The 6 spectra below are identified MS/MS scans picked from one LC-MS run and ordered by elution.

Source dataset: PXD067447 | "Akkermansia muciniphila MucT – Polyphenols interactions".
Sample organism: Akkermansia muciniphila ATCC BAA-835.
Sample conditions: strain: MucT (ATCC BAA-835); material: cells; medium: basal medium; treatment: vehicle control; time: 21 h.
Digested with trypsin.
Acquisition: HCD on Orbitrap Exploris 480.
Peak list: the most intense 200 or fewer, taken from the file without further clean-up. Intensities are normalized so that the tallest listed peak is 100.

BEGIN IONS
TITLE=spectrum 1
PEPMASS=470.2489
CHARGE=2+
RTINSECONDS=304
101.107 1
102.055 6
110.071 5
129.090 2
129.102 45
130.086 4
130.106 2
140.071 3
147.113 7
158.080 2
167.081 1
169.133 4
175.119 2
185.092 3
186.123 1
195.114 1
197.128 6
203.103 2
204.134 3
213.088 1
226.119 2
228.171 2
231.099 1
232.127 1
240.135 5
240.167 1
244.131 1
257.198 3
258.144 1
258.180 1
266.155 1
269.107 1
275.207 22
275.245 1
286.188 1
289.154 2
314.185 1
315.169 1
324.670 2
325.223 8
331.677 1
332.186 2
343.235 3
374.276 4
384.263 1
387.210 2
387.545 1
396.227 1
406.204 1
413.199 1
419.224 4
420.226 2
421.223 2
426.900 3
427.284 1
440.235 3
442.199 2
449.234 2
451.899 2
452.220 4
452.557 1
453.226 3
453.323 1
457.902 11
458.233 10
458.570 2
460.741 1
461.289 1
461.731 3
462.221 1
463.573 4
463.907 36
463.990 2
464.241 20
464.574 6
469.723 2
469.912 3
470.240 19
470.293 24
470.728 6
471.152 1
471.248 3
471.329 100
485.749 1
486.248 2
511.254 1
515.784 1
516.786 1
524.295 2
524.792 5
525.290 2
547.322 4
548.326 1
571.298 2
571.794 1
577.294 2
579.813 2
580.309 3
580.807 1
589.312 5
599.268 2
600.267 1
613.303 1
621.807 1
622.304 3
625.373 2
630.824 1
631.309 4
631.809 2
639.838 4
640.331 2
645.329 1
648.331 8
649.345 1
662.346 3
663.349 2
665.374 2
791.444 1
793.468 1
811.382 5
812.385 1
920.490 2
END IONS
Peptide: KYAHHQR
Assignment confidence: probable, 90%
PTMs: none
Backbone bonds with an ion: 5 of 6
Protein: DUF3313 domain-containing protein (Amuc_2147, B2UPS7)
Residues the ladder does not order: H5-Q6
Fragment assignments: y1+ +R 175.119 | y3+ +HQ 440.235 | y4+ +H 577.294 | y4++ 289.154 | y5+ +A 648.331 | y5++ 324.670 | y6++ +Y 406.204 | y5-NH3+ 631.309 | a1+ 101.107 | parent-NH3++ 461.731 | immonium H 110.071

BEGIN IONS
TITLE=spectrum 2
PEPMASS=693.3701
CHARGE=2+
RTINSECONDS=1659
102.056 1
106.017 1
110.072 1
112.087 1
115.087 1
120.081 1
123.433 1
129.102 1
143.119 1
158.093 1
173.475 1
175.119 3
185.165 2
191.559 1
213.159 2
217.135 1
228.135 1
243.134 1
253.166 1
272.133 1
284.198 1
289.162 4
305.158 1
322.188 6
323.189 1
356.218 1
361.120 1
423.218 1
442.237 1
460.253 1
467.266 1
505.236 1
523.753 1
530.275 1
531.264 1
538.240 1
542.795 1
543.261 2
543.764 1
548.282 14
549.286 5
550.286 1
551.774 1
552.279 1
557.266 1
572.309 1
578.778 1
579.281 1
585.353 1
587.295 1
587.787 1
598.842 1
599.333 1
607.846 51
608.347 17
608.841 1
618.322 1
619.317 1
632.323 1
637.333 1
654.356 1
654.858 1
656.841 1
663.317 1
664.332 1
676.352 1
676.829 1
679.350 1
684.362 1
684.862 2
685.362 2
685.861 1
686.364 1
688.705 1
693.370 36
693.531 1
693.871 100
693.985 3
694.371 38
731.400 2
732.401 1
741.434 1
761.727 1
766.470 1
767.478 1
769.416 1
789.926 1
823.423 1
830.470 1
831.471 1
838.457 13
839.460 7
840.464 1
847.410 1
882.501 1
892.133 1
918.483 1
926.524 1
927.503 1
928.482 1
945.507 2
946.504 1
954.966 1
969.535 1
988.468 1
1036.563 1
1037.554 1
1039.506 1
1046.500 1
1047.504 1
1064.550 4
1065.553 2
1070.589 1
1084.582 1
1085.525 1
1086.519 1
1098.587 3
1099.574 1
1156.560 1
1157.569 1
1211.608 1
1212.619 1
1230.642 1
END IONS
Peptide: VIAPWRDPEFR
Assignment confidence: probable, 90%
PTMs: none
Backbone bonds with an ion: 5 of 10
Protein: Argininosuccinate synthase (argG, B2UP27)
Residues the ladder does not order: V1-I2, P4-D7, P8-E9
Fragment assignments: y1+ +R 175.119 | y2+ +F 322.188 | y4+ +PE 548.282 | y8++ 551.774 | y9++ +A 587.295 | b2+ +VI 213.159 | b3+ +A 284.198 | b7+ 838.457 | b9+ +PE 1064.550 | b10+ +F 1211.608 | y1-NH3+ 158.093 | y2-NH3+ 305.158 | y4-H2O+ 530.275 | y7-NH3+ 988.468 | y8-NH3++ 543.261 | y9-NH3+ 1156.560 | y9-NH3++ 578.778 | b8-NH3+ 918.483 | a2+ 185.165 | parent-H2O++ 684.362 | parent-NH3++ 684.862 | parent++ 693.370 | immonium E 102.056 | immonium R-NH3 112.087 | immonium F 120.081 | y2+ 13C 323.189 | y8-NH3++ 13C 543.764 | y4+ 13C 549.286 | y4+ 13C2 550.286 | y8++ 13C 552.279 | y9-NH3++ 13C 579.281 | parent-NH3++ 13C 685.362 | parent-NH3++ 13C2 685.861 | parent-NH3++ 13C3 686.364 | b7+ 13C 839.460 | b7+ 13C2 840.464 | b9+ 13C 1065.553 | y9-NH3+ 13C 1157.569

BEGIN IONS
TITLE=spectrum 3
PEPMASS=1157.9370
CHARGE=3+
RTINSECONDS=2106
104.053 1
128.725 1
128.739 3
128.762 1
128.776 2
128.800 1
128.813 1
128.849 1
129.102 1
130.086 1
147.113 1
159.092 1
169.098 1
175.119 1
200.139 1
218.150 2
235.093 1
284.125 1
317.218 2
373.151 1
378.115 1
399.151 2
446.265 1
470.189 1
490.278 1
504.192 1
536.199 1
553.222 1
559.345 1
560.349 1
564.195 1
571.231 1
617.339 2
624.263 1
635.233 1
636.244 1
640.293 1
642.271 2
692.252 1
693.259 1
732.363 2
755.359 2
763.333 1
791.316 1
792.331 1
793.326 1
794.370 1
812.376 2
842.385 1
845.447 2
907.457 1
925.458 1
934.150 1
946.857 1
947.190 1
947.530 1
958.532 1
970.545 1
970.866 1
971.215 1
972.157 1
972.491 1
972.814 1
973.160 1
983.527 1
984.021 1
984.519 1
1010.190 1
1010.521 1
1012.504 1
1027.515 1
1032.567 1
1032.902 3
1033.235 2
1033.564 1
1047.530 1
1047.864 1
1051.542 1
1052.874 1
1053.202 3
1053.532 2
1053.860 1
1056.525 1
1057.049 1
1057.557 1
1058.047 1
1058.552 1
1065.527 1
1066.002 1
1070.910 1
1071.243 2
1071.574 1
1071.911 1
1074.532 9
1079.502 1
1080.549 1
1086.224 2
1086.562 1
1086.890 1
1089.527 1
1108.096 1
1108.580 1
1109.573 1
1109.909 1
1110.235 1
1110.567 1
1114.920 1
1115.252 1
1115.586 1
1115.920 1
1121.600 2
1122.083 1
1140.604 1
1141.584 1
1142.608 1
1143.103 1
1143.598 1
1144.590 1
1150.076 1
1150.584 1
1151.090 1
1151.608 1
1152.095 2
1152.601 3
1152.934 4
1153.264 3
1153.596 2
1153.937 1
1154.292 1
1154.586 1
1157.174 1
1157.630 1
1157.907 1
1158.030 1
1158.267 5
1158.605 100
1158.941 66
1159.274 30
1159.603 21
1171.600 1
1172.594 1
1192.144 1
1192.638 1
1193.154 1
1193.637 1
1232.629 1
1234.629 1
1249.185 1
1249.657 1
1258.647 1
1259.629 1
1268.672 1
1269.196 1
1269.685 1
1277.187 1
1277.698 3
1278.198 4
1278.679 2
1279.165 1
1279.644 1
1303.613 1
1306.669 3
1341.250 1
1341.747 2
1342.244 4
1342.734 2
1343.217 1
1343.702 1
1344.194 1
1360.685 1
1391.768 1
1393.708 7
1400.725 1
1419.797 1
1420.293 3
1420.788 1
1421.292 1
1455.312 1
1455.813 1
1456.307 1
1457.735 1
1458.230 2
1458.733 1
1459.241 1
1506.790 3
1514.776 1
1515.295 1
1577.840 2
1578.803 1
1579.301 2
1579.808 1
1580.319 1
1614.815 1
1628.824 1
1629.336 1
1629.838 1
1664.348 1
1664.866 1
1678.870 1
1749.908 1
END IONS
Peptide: MMDWAGVKGLAAKFPVRGANLSPSAQNDLEVAK
Assignment confidence: secure, 99%
PTMs: none
Backbone bonds with an ion: 18 of 32
Protein: Tetratricopeptide repeat protein (Amuc_0543, B2UP11)
Residues the ladder does not order: M1-D3, G9-L10, A11-K13, P15-L21, S24-A25, Q26-D28
Fragment assignments: y1+ +K 147.113 | y2+ +A 218.150 | y3+ +V 317.218 | y4+ +E 446.265 | y5+ +L 559.345 | y10+ 1074.532 | y11+ +P 1171.600 | y12+ +S 1258.647 | y19++ 983.527 | y20++ +F 1057.049 | y23++ +AAK 1192.144 | y25++ +GL 1277.187 | y26++ +K 1341.250 | b3+ +MMD 378.115 | b4+ +W 564.195 | b5+ +A 635.233 | b6+ +G 692.252 | b7+ +V 791.316 | b10+ +KGL 1089.527 | b14+ 1506.790 | b25++ 1278.679 | y1-H2O+ 129.102 | y1-NH3+ 130.086 | y2-H2O+ 200.139 | y10-H2O+ 1056.525 | y25-NH3++ 1268.672 | b22-NH3++ 1142.608 | b24-NH3++ 1234.629 | a2+ 235.093 | a4+ 536.199 | DWA internal 373.151 | MDWA internal 504.192 | immonium M 104.053 | immonium W 159.092 | y5+ 13C 560.349 | b6+ 13C 693.259 | y19++ 13C 984.021 | y19++ 13C2 984.519 | y20++ 13C 1057.557 | b22-NH3++ 13C 1143.103 | b22-NH3++ 13C2 1143.598 | y11+ 13C 1172.594 | y23++ 13C 1192.638

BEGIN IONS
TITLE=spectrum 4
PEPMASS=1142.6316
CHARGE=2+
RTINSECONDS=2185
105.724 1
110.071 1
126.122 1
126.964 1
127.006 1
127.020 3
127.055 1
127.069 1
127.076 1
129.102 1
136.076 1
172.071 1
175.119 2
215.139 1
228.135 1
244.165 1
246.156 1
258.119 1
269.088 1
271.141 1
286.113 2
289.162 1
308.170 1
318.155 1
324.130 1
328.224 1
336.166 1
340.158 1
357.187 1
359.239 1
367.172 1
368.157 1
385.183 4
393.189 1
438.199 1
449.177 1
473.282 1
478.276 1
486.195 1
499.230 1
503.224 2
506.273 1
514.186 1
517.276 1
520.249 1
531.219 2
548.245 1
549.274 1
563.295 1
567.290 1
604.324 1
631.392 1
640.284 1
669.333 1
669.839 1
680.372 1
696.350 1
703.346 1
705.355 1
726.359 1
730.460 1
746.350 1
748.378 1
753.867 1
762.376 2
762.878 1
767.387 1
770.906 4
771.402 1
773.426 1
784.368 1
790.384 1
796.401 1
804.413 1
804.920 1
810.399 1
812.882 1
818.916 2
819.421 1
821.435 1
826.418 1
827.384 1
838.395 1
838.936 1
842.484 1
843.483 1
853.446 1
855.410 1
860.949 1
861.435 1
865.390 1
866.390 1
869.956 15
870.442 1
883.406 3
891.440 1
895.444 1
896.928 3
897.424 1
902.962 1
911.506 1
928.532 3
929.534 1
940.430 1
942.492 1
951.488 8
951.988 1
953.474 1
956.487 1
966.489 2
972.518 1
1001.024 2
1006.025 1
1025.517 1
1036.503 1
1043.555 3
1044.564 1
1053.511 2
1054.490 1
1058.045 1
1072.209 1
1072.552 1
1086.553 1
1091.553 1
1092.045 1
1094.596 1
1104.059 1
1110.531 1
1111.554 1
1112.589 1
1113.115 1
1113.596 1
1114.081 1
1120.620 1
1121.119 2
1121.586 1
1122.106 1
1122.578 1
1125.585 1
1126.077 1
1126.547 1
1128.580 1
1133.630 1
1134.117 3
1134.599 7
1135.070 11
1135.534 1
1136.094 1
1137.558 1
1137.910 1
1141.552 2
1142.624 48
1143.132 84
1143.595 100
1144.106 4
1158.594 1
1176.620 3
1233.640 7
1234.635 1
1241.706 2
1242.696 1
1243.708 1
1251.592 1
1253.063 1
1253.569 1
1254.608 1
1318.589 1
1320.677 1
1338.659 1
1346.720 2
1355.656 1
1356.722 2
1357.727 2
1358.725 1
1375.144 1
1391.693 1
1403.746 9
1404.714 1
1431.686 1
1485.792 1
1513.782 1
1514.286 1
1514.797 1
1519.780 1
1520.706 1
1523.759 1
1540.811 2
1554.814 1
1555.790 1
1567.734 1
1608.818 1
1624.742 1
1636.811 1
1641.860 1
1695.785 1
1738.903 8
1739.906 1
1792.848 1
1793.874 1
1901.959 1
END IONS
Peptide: TILFRVPWIDDQGKVQVNR
Assignment confidence: probable, 90%
PTMs: none
Backbone bonds with an ion: 9 of 18
Protein: Glutamate dehydrogenase (Amuc_2051, B2UP90)
Residues the ladder does not order: T1-I2, F4-R5, P7-I9, Q12-V17
Fragment assignments: y1+ +R 175.119 | y2+ +N 289.162 | y8+ 928.532 | y9+ +D 1043.555 | y10+ +D 1158.594 | y13+ +PWI 1554.814 | b2+ +TI 215.139 | b3+ +L 328.224 | b5+ +FR 631.392 | b6+ +V 730.460 | b10+ 1241.706 | b11+ +D 1356.722 | y8-NH3+ 911.506 | parent-H2O++ 1133.630 | parent-NH3++ 1134.117 | parent++ 1142.624 | y8+ 13C 929.534 | y9+ 13C 1044.564 | parent++ 13C 1143.132 | b11+ 13C 1357.727 | b11+ 13C2 1358.725
Probable second peptide in the scan: NGNVYPTHGLGPIAQYMNLAR/2 at m/z 1143.57, with b2+ 172.071 | y2+ 246.156 | b3+ 286.113 | y3+ 359.239 | b4+ 385.183 | y4+ 473.282 | b5+ 548.245 | y5+ 604.324 | b7+ 746.350 | y6+ 767.387 | b8+ 883.406 | y7+ 895.444 | b9+ 940.430 | b10+ 1053.511 | b11+ 1110.531 | y10+ 1176.620 | y11+ 1233.640 | b13+ 1320.677 | y12+ 1346.720 | y13+ 1403.746 | y14+ 1540.811 | y15+ 1641.860 | y16+ 1738.903 | y17+ 1901.959

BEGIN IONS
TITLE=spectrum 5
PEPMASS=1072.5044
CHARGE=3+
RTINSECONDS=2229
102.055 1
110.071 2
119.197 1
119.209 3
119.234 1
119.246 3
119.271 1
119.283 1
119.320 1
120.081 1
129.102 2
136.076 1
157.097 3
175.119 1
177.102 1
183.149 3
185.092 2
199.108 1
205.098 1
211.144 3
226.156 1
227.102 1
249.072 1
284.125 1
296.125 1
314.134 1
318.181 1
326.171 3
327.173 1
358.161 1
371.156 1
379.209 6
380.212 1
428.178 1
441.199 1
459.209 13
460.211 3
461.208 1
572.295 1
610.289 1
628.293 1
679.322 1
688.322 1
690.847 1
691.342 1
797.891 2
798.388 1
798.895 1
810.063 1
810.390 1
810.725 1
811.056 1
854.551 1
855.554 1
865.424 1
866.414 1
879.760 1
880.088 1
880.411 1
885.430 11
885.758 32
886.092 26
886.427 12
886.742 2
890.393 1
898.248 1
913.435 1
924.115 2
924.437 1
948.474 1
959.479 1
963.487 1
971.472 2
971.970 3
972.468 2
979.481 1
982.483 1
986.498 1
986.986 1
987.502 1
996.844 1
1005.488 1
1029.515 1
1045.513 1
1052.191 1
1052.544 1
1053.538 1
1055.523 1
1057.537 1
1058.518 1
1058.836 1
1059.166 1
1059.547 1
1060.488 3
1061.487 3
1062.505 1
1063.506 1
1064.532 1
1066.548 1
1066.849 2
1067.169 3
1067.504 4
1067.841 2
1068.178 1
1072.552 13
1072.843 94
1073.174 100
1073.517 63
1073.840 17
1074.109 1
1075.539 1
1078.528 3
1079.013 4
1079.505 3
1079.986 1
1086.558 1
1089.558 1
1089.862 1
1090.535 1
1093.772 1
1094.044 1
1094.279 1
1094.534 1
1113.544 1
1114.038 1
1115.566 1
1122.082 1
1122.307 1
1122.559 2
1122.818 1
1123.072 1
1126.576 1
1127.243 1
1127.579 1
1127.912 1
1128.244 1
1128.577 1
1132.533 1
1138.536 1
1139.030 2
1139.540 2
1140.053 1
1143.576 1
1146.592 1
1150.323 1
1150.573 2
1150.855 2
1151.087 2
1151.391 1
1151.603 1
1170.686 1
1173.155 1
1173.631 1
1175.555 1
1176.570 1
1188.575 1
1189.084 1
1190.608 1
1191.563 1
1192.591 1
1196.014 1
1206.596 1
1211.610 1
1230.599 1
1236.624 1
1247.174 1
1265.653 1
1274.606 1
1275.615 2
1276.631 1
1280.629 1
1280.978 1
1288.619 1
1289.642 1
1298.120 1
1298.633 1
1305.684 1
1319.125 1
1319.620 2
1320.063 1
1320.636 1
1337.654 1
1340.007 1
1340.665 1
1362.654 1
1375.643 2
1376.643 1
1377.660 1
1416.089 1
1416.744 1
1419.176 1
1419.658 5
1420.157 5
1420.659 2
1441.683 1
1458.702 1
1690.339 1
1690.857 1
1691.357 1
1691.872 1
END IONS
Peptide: GFLEDPEWNRLQQRGDVDFAYANDFGR
Assignment confidence: probable, 90%
PTMs: none
Backbone bonds with an ion: 10 of 26
Protein: Twitching motility protein (Amuc_0165, B2ULW5)
Residues the ladder does not order: G1-F2, E4-N9, R10-R14, G15-D16, V17-D18, A20-Y21, A22-D24, F25-G26
Fragment assignments: y1+ +R 175.119 | y3+ +FG 379.209 | y6+ +AND 679.322 | y8+ +AY 913.435 | y9+ +F 1060.488 | y11+ +VD 1274.606 | y18++ 1064.532 | b2+ +GF 205.098 | b3+ +L 318.181 | b14++ 885.430 | b16++ +GD 971.472 | b18++ +VD 1078.528 | b24++ 1419.176 | y5-NH3++ 296.125 | y18-H2O++ 1055.523 | y22-NH3++ 1319.125 | a2+ 177.102 | parent-NH3+++ 1066.849 | immonium E 102.055 | immonium F 120.081 | immonium Y 136.076 | y3+ 13C 380.212 | b16++ 13C 971.970 | b16++ 13C2 972.468 | y9+ 13C 1061.487 | y11+ 13C 1275.615 | y22-NH3++ 13C 1319.620

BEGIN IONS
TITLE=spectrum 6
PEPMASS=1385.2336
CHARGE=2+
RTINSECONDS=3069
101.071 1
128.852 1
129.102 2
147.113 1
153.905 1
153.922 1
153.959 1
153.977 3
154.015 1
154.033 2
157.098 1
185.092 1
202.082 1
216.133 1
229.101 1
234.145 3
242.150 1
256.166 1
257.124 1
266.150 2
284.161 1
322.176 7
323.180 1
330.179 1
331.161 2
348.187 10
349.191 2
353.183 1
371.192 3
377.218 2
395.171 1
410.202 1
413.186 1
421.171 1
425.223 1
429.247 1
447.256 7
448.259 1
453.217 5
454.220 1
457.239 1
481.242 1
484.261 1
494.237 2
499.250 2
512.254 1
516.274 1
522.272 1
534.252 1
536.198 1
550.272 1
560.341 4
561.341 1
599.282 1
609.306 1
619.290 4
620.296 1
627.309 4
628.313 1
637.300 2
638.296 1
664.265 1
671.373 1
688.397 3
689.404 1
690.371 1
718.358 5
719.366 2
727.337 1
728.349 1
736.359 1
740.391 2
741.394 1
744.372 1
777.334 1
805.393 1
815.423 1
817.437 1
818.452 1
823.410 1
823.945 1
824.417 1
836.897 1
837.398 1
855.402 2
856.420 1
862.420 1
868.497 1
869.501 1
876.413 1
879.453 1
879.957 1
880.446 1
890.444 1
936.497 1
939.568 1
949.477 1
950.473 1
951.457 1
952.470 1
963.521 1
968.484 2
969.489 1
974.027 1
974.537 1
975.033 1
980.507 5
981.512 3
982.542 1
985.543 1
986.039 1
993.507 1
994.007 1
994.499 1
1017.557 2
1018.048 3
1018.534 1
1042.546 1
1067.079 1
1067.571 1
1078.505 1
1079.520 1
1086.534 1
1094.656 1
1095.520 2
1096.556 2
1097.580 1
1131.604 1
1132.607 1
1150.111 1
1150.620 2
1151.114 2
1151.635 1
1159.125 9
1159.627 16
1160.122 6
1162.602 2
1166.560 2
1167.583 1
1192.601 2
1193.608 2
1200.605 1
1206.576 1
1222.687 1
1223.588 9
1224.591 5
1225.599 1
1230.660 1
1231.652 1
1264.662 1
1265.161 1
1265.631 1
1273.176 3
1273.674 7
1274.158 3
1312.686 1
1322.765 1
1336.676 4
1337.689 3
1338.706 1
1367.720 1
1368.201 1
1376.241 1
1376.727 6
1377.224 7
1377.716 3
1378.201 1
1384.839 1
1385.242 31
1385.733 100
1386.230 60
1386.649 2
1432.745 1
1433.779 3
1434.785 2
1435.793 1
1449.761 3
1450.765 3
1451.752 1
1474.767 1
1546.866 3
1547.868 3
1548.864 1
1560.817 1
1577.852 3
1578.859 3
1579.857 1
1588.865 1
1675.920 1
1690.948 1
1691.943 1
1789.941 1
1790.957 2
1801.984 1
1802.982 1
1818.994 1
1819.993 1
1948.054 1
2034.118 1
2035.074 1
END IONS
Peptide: [Gln->pyro-Glu]-QLPMPSVSGAQIKLLGADYEQLVNSK
Assignment confidence: secure, 99%
PTMs: cyclisation to pyroglutamate on the N-terminus
Backbone bonds with an ion: 23 of 25
Protein: Beta-hexosaminidase Amuc_2136 (Amuc_2136, B2UPR7)
Residues the ladder does not order: Q1-L2, G9-A10
Fragment assignments: y1+ +K 147.113 | y2+ +S 234.145 | y3+ +N 348.187 | y4+ +V 447.256 | y5+ +L 560.341 | y6+ +Q 688.397 | y7+ +E 817.437 | y8+ +Y 980.507 | y9+ +D 1095.520 | y10+ +A 1166.560 | y11+ +G 1223.588 | y12+ +L 1336.676 | y13+ +L 1449.761 | y14+ +K 1577.852 | y15+ +I 1690.948 | y16+ +Q 1818.994 | y18++ +GA 974.027 | y19++ +S 1017.557 | y20++ +V 1067.079 | y22++ +PS 1159.125 | y24++ +PM 1273.176 | b3+ +[Gln->pyro-Glu]-QLP 322.176 | b4+ +M 453.217 | b5+ +P 550.272 | b6+ +S 637.300 | b8+ +VS 823.410 | b10+ +GA 951.457 | b11+ +Q 1079.520 | b12+ +I 1192.601 | b14+ +KL 1433.779 | b15+ +L 1546.866 | b18+ +GAD 1789.941 | y1-H2O+ 129.102 | y2-H2O+ 216.133 | y3-H2O+ 330.179 | y3-NH3+ 331.161 | y4-H2O+ 429.247 | y6-NH3+ 671.373 | y9-NH3+ 1078.505 | y11-NH3+ 1206.576 | y13-NH3+ 1432.745 | y14-NH3+ 1560.817 | y16-NH3+ 1801.984 | y22-H2O++ 1150.111 | y22-NH3++ 1150.620 | y24-NH3++ 1264.662 | b6-H2O+ 619.290 | b7-H2O+ 718.358 | b8-H2O+ 805.393 | b9-H2O+ 862.420 | b19-NH3++ 968.484 | b21-H2O++ 1096.556 | a4+ 425.223 | a5+ 522.272 | a6+ 609.306 | parent-H2O++ 1376.241 | parent-NH3++ 1376.727 | PS-CO internal 157.098 | PS internal 185.092 | NS internal 202.082 | PM internal 229.101 | QI internal 242.150 | GAQ internal 257.124 | PSV-H2O internal 266.150 | PSV internal 284.161 | EQL-H2O internal 353.183 | EQL internal 371.192 | PMPS internal 413.186 | YEQ internal 421.171 | PSVSGA internal 499.250 | PMPSV internal 512.254 | YEQL internal 534.252 | DYEQ internal 536.198 | PMPSVS internal 599.282 | immonium Q 101.071 | b3+ 13C 323.180 | y3+ 13C 349.191 | y4+ 13C 448.259 | b4+ 13C 454.220 | y5+ 13C 561.341 | b6-H2O+ 13C 620.296 | y6+ 13C 689.404 | b7-H2O+ 13C 719.366 | b8+ 13C 824.417 | y18++ 13C 974.537 | y18++ 13C2 975.033 | y8+ 13C 981.512 | y22-NH3++ 13C 1151.114 | y22++ 13C 1159.627 | y22++ 13C2 1160.122 | b12+ 13C 1193.608 | y11+ 13C 1224.591 | y11+ 13C2 1225.599 | y24-NH3++ 13C 1265.161 | y24++ 13C 1273.674 | y12+ 13C 1337.689 | parent-NH3++ 13C 1377.224 | parent-NH3++ 13C2 1377.716 | b14+ 13C 1434.785 | b14+ 13C2 1435.793 | y13+ 13C 1450.765 | b15+ 13C 1547.868 | b15+ 13C2 1548.864 | y14+ 13C 1578.859 | y14+ 13C2 1579.857 | y15+ 13C 1691.943 | b18+ 13C 1790.957 | y16-NH3+ 13C 1802.982 | y16+ 13C 1819.993